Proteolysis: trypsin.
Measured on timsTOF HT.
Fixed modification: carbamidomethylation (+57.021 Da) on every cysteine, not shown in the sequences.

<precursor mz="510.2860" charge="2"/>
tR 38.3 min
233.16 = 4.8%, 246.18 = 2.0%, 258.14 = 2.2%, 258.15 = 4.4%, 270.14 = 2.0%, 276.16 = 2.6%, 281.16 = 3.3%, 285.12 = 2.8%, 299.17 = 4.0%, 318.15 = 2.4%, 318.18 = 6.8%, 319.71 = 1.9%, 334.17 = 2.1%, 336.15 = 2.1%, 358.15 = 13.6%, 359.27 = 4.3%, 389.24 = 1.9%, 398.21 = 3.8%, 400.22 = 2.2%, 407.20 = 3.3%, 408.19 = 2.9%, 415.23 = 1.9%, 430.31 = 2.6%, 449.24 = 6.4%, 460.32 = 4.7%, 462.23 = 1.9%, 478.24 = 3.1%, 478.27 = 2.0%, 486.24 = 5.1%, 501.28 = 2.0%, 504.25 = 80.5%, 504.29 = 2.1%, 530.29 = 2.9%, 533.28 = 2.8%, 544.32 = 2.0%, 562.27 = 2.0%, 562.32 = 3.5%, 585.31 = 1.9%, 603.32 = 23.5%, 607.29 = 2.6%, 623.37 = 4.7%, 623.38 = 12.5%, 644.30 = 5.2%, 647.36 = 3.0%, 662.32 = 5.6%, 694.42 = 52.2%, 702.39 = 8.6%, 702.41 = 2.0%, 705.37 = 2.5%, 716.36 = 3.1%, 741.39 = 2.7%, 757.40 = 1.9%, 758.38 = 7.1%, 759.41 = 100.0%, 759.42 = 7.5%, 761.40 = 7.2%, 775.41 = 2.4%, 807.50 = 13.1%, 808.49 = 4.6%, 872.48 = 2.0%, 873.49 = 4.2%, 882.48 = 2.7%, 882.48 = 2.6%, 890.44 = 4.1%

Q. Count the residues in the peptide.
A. 9 residues in total.

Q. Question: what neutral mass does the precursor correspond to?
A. 1018.557 Da. Working: subtract the proton mass 1.00728 from the m/z, then multiply by 2.

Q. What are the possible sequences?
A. FIGVVPMEK
Assignment confidence: 0.99

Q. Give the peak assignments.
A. 276.16: y2; 407.20: y3; 504.25: y4; 603.32: y5; 702.39: y6; 759.41: y7; 872.48: y8; 318.18: b3; 258.14: y2-H2O; 486.24: y4-H2O; 585.31: y5-H2O; 741.39: y7-H2O; 233.16: a2; 501.28: prec-H2O^2; 358.15: internal PME

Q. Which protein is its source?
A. Insulinase family protein (D1632_06190, A0A3M7L9I9), residues 671 to 679; number of other genes with the same peptide: 1.

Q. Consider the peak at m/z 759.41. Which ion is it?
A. The identity of the m/z 759.41 peak is y7: the last 7 residues (GVVPMEK), charge 1+.